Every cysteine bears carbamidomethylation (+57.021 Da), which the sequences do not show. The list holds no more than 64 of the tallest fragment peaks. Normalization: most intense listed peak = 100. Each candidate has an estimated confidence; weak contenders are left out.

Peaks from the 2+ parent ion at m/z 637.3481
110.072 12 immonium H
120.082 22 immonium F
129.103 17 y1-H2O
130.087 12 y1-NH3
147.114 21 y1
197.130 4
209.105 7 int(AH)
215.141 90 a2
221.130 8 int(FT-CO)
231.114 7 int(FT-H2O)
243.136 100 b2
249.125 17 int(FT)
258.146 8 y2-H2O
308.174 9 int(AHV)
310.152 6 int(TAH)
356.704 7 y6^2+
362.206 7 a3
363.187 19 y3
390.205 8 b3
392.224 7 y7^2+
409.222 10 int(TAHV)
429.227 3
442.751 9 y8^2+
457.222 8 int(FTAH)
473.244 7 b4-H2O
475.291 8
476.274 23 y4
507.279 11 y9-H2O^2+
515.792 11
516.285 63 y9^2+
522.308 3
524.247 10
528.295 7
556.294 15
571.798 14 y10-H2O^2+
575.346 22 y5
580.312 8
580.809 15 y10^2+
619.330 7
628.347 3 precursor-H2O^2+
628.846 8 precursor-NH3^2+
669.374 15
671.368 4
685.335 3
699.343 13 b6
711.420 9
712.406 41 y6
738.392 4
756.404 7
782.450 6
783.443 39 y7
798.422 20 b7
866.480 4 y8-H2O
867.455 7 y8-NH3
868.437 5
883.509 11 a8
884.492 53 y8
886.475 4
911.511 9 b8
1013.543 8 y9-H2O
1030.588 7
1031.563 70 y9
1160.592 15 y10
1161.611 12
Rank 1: LEFTAHVLSQ[+0.9840]K, 0.99
Monoisotopic mass: 1272.6714 Da
Matched intensity: 85%
Source protein: Olfactomedin-4 (OLFM4, Q6UX06)
Neutral mass: 1272.682 Da

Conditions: Source species: Homo sapiens. The peptides come from proteins digested with trypsin. The experiment used HCD for fragmentation.